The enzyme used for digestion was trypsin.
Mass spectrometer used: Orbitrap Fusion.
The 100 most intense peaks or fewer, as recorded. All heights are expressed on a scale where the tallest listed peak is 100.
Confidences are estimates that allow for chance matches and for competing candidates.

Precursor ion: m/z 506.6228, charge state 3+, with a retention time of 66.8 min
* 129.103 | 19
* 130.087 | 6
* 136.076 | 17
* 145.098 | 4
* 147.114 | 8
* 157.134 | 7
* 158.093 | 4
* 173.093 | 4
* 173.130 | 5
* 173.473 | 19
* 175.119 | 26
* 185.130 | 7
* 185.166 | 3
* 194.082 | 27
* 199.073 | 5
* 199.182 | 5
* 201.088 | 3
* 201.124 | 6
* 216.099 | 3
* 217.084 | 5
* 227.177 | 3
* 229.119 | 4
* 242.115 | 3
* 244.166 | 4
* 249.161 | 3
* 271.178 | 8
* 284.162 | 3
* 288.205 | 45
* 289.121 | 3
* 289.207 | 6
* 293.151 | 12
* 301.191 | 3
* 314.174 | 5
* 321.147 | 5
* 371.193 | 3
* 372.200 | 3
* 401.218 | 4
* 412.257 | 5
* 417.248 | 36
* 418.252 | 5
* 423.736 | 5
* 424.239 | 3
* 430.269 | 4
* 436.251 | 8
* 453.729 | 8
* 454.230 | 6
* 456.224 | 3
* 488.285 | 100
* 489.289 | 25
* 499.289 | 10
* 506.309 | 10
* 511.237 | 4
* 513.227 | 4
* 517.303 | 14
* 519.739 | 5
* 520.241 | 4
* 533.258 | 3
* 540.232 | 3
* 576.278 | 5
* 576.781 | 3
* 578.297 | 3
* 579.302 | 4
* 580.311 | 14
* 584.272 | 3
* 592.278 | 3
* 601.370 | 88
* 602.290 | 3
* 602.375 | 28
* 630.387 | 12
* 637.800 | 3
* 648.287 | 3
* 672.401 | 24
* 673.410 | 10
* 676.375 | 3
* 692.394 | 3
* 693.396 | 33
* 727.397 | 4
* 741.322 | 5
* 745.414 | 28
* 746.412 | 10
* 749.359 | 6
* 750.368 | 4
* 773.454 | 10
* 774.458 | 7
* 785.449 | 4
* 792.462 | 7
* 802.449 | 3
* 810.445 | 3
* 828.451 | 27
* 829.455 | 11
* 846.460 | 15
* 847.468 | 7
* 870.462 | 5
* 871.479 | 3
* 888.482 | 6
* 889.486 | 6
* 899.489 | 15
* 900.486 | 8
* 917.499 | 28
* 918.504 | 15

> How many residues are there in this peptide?
Its length is 14 residues.

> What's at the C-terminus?
Arginine, i.e. R.

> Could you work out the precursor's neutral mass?
(m/z − 1.00728) × 3 = 1516.847 Da.

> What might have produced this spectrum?
KSLTSLDTALAELR, 0.99

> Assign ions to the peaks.
145.098 is int. TA-CO, 157.134 is int. AL-CO, 158.093 is y1-NH3, 173.093 is int. TA, 173.130 is int. SL-CO, 175.119 is y1, 185.130 is int. AL, 199.073 is int. DT-H2O, 201.088 is int. AE, 201.124 is int. SL, 217.084 is int. DT, 229.119 is int. LD, 271.178 is y2-NH3, 288.205 is y2, 289.207 is y2 isotope, 301.191 is y5++, 314.174 is int. LAE, 412.257 is b4-H2O, 417.248 is y3, 418.252 is y3 isotope, 423.736 is b8++, 424.239 is b8++ isotope, 430.269 is b4, 488.285 is y4, 489.289 is y4 isotope, 499.289 is b5-H2O, 517.303 is b5, 601.370 is y5, 602.375 is y5 isotope, 630.387 is b6, 672.401 is y6, 673.410 is y6 isotope, 727.397 is b7-H2O, 745.414 is b7, 746.412 is b7 isotope, 773.454 is y7, 774.458 is y7 isotope, 828.451 is b8-H2O, 829.455 is b8-H2O isotope, 846.460 is b8, 847.468 is b8 isotope, 888.482 is y8, 889.486 is y8 isotope, 899.489 is b9-H2O, 900.486 is b9-H2O isotope, 917.499 is b9, 918.504 is b9 isotope

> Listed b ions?
b4, b5, b6, b7, b8 and b9.

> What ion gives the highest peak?
Peak at m/z 488.285, assigned y4: the last 4 residues (AELR), charge 1+.

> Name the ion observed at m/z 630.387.
m/z 630.387 is due to b6, that is, the first 6 residues (KSLTSL), charge 1+.

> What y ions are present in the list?
y1, y2, y3, y4, y5, y6, y7 and y8.